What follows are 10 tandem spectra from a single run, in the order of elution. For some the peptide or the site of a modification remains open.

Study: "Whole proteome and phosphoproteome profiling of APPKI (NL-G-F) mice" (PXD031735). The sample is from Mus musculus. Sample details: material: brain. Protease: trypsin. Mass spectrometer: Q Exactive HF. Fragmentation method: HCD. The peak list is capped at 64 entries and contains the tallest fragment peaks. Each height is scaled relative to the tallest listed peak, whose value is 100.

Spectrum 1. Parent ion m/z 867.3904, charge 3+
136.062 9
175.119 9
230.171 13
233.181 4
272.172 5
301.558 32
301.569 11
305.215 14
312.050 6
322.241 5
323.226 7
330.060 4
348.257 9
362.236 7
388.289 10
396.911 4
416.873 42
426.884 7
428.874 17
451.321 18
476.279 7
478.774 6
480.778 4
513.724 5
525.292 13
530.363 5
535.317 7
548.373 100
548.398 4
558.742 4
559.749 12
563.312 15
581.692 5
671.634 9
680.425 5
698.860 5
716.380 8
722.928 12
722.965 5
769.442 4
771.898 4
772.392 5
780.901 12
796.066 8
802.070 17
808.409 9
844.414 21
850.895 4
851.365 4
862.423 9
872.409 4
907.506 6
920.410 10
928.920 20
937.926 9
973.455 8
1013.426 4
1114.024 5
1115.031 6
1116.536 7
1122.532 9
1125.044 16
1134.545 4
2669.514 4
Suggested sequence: [TMTpro]-GNSPS[Phospho]DES[Phospho]EERERDPK[TMTpro] 98%
Chemical formula: C87[13C]14H166N26[15N]4O45P2
Protein match: Astrotactin-1 (Astn1, Q61137)
Taxon: Mus musculus
Precursor neutral mass: 2599.149 Da
Fragment ions: y1 at 451.321, y2 at 548.373, b1 at 362.236, b2 at 476.279, b3 at 563.312, y2-18 at 530.363, y9-98^2+ at 716.380, y10-98^2+ at 780.901, b6-98 at 844.414, b7-98 at 973.455, a3 at 535.317, tag ion at 305.215

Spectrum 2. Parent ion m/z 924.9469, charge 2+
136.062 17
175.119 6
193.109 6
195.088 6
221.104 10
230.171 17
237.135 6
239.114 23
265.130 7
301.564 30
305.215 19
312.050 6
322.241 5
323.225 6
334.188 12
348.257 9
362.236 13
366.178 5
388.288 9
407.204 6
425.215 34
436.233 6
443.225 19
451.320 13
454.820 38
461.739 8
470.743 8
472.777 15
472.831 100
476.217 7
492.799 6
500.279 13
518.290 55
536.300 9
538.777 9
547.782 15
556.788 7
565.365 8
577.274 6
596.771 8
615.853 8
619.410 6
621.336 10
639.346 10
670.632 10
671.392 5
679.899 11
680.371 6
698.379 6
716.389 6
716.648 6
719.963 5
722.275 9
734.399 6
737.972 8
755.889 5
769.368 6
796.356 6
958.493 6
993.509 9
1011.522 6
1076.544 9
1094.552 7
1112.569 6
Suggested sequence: [TMTpro]-GSSPTHSAT[Phospho]PVHTSV 70%; or [TMTpro]-GSSPTHS[Phospho]ATPVHTSV 15%
Positional isomers that this scan does not fully resolve.
Protein match: Phosphatidylinositol-3-phosphate phosphatase MTMR1 (Mtmr1, Q9Z2C4)
Taxon: Mus musculus
Precursor neutral mass: 1847.879 Da
Fragment ions, assuming the first: y4 at 443.225, y6 at 639.346, b1 at 362.236, b3 at 536.300, b5 at 734.399, b7 at 958.493, y4-18 at 425.215, y6-18 at 621.336, b3-18 at 518.290, b5-18 at 716.389, b7-18^2+ at 470.743, b8-18 at 1011.522, b9-98 at 1112.569, b9-98^2+ at 556.788, b9-18^2+ at 596.771, int. PVH at 334.188, tag ion at 305.215

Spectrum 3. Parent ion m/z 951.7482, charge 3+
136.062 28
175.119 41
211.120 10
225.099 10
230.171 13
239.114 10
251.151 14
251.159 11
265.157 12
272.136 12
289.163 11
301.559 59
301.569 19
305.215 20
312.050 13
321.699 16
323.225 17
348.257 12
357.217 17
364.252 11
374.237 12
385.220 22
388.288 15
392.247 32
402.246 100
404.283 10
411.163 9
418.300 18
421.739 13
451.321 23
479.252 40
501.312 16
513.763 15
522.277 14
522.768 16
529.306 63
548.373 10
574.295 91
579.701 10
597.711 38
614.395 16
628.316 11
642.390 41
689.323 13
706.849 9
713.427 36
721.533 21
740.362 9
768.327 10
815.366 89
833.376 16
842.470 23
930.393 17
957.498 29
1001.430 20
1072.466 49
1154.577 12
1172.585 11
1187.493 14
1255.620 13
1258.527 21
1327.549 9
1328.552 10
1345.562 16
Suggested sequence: [TMTpro]-SHLAEDSQTHSADAADGS[Phospho]DGDLNR 99%
Chemical formula: C104[13C]7H175N34[15N]2O50P
Protein match: Ankyrin-2 (Ank2, Q8C8R3)
Taxon: Mus musculus
Precursor neutral mass: 2852.223 Da
Fragment ions: y1 at 175.119, y2 at 289.163, y3 at 402.246, y5 at 574.295, y6 at 689.323, b1 at 392.247, b2 at 529.306, b2^2+ at 265.157, b3 at 642.390, b3^2+ at 321.699, b4 at 713.427, b4^2+ at 357.217, b5 at 842.470, b5^2+ at 421.739, b6 at 957.498, b6^2+ at 479.252, b7^2+ at 522.768, b8 at 1172.585, y2-17 at 272.136, y3-17 at 385.220, y8-98 at 815.366, y9-98 at 930.393, y10-98 at 1001.430, y11-98 at 1072.466, y12-98 at 1187.493, y13-98 at 1258.527, y14-98 at 1345.562, b7-18^2+ at 513.763, b8-18 at 1154.577, b9-18 at 1255.620, b9-18^2+ at 628.316, b11-18^2+ at 740.362, a1 at 364.252, a2 at 501.312, a3 at 614.395, int. TH-28 at 211.120, int. HS at 225.099, int. TH at 239.114, int. HL at 251.151, int. HSAD at 411.163, tag ion at 305.215

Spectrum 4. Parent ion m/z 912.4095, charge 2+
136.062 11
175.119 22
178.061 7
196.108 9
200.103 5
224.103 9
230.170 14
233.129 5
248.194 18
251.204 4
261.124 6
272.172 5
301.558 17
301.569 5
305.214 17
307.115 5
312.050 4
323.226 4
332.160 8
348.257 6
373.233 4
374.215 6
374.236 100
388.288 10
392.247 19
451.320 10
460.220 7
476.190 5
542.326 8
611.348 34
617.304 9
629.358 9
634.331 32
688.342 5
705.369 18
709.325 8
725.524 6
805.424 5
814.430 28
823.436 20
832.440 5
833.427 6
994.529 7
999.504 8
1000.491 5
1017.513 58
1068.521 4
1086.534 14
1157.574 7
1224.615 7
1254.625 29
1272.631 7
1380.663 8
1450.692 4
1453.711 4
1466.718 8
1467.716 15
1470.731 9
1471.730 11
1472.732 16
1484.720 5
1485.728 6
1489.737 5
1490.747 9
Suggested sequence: [TMTpro]-S[Phospho]PAS[Phospho]PSQAPYAQR 98%
Chemical formula: C66[13C]7H117N19[15N]2O29P2
Protein match: Cytoplasmic polyadenylation element-binding protein 3 (Cpeb3, Q7TN99)
Taxon: Mus musculus
Precursor neutral mass: 1822.804 Da
Fragment ions: y1 at 175.119, y3 at 374.215, y5 at 634.331, y6 at 705.369, y7 at 833.427, y9 at 1017.513, y5-17 at 617.304, y6-17 at 688.342, y9-18 at 999.504, y9-17 at 1000.491, y10-98 at 1086.534, y11-98 at 1157.574, y12-98 at 1254.625, b3-98 at 542.326, b4-98 at 709.325, int. APY at 332.160, int. QAPY at 460.220, tag ion at 305.214

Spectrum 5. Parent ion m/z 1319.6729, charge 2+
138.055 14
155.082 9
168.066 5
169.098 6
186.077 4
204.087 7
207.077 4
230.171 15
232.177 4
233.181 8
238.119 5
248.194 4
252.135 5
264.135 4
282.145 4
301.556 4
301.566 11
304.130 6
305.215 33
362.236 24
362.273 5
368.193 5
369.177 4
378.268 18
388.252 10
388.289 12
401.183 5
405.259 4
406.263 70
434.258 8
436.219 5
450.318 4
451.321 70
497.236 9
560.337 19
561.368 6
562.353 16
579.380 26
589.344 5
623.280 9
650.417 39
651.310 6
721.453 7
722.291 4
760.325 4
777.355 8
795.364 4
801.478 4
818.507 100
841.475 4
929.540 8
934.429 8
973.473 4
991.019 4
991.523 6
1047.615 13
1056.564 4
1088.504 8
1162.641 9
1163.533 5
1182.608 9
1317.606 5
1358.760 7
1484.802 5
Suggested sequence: [TMTpro]-TPGPPSSQGS[Phospho]PVDTQPAAQK[TMTpro] 99%
Chemical formula: C98[13C]14H183N26[15N]4O40P
Protein match: Synaptojanin-1 (Synj1, Q8CHC4)
Taxon: Mus musculus
Precursor neutral mass: 2637.331 Da
Fragment ions: y1 at 451.321, y2 at 579.380, y3 at 650.417, y4 at 721.453, y5 at 818.507, y7 at 1047.615, y8 at 1162.641, y10 at 1358.760, b1 at 406.263, b3 at 560.337, b6 at 841.475, b8 at 1056.564, y2-18 at 561.368, y2-17 at 562.353, y5-17 at 801.478, y6-17 at 929.540, y12-98 at 1484.802, y17-98^2+ at 991.019, b10-98 at 1182.608, a1 at 378.268, int. PG at 155.082, int. PA at 169.098, int. PGP at 252.135, int. PPS-18 at 264.135, int. PPS at 282.145, int. QPAA at 368.193, int. PPSS at 369.177, int. PGPPS at 436.219, int. PPSSQ at 497.236, tag ion at 305.215, y17-98^2+ isotope at 991.523

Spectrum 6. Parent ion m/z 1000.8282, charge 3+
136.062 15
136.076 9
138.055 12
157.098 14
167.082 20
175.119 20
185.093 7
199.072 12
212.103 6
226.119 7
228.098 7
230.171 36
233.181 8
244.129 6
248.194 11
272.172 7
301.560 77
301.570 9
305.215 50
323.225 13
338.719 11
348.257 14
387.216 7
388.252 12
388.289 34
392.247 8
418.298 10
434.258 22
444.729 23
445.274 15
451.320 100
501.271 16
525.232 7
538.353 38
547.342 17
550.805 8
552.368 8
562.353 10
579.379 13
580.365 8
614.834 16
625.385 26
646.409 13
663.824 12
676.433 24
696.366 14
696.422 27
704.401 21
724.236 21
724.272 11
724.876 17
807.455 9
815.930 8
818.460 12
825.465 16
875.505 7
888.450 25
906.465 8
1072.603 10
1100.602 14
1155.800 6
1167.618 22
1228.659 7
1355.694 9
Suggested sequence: [TMTpro]-RQDS[Phospho]DLVQYGVTSPSSAEASSK[TMTpro] 90%
Chemical formula: C111[13C]14H205N30[15N]4O48P
Precursor neutral mass: 2999.463 Da
Fragment ions: y1 at 451.320, y2 at 538.353, y3 at 625.385, y4 at 696.422, y5 at 825.465, y9 at 1167.618, y11 at 1355.694, b3 at 704.401, b8^2+ at 663.824, y5-18 at 807.455, b4-98^2+ at 387.216, b5-98 at 888.450, b5-98^2+ at 444.729, b6-98^2+ at 501.271, b7-98 at 1100.602, b7-98^2+ at 550.805, b8-98 at 1228.659, b8-98^2+ at 614.834, b9-98^2+ at 696.366, b10-98^2+ at 724.876, int. GV at 157.098, int. SP-18 at 167.082, int. SP at 185.093, Y immonium at 136.076, tag ion at 305.215

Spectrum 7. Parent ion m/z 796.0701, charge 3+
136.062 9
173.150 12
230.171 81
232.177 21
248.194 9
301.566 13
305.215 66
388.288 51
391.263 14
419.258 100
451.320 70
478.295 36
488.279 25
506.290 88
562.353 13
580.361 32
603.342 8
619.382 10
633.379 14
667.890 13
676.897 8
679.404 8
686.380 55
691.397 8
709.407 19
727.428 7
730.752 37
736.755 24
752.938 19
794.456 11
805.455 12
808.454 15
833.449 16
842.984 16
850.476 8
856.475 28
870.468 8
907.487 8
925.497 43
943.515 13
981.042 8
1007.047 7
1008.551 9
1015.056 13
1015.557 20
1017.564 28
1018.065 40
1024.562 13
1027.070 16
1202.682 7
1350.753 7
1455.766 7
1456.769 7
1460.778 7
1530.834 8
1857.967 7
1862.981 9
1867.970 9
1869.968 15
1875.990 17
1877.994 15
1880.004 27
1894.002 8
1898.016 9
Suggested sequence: [TMTpro]-NSPT[Phospho]FK[TMTpro]S[Phospho]FEEK[TMTpro] 99%
Chemical formula: C83[13C]21H165N17[15N]6O35P2
Protein match: Tumor protein D52 (Tpd52, Q62393)
Taxon: Mus musculus
Precursor neutral mass: 2385.188 Da
Fragment ions: y1 at 451.320, y2 at 580.361, y3 at 709.407, y4 at 856.475, y6 at 1455.766, b1 at 419.258, b2 at 506.290, b3 at 603.342, y2-18 at 562.353, y3-18 at 691.397, y5-98 at 925.497, y6-98^2+ at 679.404, y7-98^2+ at 752.938, y10-98 at 1869.968, b2-18 at 488.279, b4-98 at 686.380, b5-98 at 833.449, b6-98^2+ at 633.379, a1 at 391.263, a2 at 478.295, tag ion at 305.215, y6 isotope at 1456.769

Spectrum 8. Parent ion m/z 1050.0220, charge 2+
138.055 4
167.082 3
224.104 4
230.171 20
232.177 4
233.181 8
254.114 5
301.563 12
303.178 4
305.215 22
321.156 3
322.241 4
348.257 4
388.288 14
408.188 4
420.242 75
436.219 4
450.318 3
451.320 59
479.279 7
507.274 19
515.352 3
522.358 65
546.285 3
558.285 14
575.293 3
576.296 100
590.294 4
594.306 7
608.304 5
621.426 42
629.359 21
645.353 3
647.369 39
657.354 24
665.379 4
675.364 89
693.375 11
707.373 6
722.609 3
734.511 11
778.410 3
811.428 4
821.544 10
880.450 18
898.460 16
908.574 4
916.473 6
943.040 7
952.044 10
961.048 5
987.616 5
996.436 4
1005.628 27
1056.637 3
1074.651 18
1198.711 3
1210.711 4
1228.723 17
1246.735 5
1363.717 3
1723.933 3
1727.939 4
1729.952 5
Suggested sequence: [TMTpro]-DSS[Phospho]VPGS[Phospho]PSSIVAK[TMTpro] 98%
Chemical formula: C72[13C]14H147N17[15N]4O34P2
Protein match: Dematin (Dmtn, Q9WV69)
Taxon: Mus musculus
Precursor neutral mass: 2098.029 Da
Fragment ions: y1 at 451.320, y2 at 522.358, y3 at 621.426, y4 at 734.511, y5 at 821.544, y6 at 908.574, y7 at 1005.628, b1 at 420.242, b2 at 507.274, y7-18 at 987.616, y8-98 at 1074.651, y10-98 at 1228.723, b3-98 at 576.296, b4-98 at 675.364, b7-98 at 996.436, a2 at 479.279, tag ion at 305.215

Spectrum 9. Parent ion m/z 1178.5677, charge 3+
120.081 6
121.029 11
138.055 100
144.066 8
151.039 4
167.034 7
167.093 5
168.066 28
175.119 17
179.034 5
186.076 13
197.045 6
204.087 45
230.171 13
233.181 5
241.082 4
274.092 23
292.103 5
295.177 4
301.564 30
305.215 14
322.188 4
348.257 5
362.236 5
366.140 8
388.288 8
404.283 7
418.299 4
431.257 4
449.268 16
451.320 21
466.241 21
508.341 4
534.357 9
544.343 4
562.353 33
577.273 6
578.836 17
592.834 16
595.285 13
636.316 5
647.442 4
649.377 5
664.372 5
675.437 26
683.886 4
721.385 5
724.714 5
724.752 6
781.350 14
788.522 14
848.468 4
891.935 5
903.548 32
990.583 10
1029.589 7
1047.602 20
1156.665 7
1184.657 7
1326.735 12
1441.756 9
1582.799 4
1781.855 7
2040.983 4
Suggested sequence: [TMTpro]-GSIILDSGHLS[Phospho]TASS[Phospho]SDDLK[TMTpro]GEEGSFR 25%; or [TMTpro]-GSIILDSGHLS[Phospho]TASSS[Phospho]DDLK[TMTpro]GEEGSFR 25%; or [TMTpro]-GSIILDSGHLS[Phospho]TAS[Phospho]SSDDLK[TMTpro]GEEGSFR 25%; or [TMTpro]-GSIILDSGHLS[Phospho]T[Phospho]ASSSDDLK[TMTpro]GEEGSFR 10%
Positional isomers that this scan does not fully resolve.
Protein match: Unconventional myosin-XVIIIa (Myo18a, Q9JMH9)
Taxon: Mus musculus
Precursor neutral mass: 3532.681 Da
Fragment ions, assuming the first: y1 at 175.119, y2 at 322.188, y4 at 466.241, y5 at 595.285, y7 at 781.350, y9 at 1326.735, y10 at 1441.756, y10^2+ at 721.385, b1 at 362.236, b2 at 449.268, b3 at 562.353, b4 at 675.437, b5 at 788.522, b6 at 903.548, b7 at 990.583, b8 at 1047.602, b9 at 1184.657, b9^2+ at 592.834, b10^2+ at 649.377, y5-18 at 577.273, b2-18 at 431.257, b3-18 at 544.343, b8-18 at 1029.589, b11-98^2+ at 683.886, a3 at 534.357, a4 at 647.442, a9 at 1156.665, F immonium at 120.081, tag ion at 305.215

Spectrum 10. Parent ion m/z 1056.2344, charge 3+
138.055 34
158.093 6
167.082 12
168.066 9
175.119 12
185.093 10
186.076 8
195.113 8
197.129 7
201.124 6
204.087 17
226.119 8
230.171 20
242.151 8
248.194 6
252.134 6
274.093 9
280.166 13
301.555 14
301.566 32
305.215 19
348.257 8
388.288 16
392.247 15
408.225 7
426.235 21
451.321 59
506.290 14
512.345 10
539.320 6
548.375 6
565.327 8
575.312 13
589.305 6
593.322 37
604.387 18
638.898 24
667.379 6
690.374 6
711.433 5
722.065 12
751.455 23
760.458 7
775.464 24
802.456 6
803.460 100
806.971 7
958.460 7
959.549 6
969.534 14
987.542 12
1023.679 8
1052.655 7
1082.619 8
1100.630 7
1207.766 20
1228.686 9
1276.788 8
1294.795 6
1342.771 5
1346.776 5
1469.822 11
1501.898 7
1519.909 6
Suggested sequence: [TMTpro]-SNSPLPSIQLQPQS[Phospho]PSAS[Phospho]K[TMTpro]K[TMTpro] 85%; or [TMTpro]-SNSPLPSIQLQPQS[Phospho]PS[Phospho]ASK[TMTpro]K[TMTpro] 10%
Positional isomers that this scan does not fully resolve.
Chemical formula: C114[13C]21H229N29[15N]6O46P2
Protein match: Protocadherin 1 (Pcdh1, F7BJK1)
Taxon: Mus musculus
Precursor neutral mass: 3165.681 Da
Fragment ions, assuming the first: y1 at 451.321, b1 at 392.247, b2 at 506.290, b3 at 593.322, b4 at 690.374, b5 at 803.460, b7 at 987.542, b8 at 1100.630, b9 at 1228.686, b11 at 1469.822, y4-98 at 1023.679, y4-98^2+ at 512.345, y6-98 at 1207.766, y6-98^2+ at 604.387, b3-18 at 575.312, b7-18 at 969.534, b8-18 at 1082.619, a3 at 565.327, a5 at 775.464, a7 at 959.549, int. SP-18 at 167.082, int. SP at 185.093, int. SI at 201.124, int. QP at 226.119, int. IQ at 242.151, int. PSIQ at 426.235, int. PSIQL at 539.320, int. PSIQLQ at 667.379, tag ion at 305.215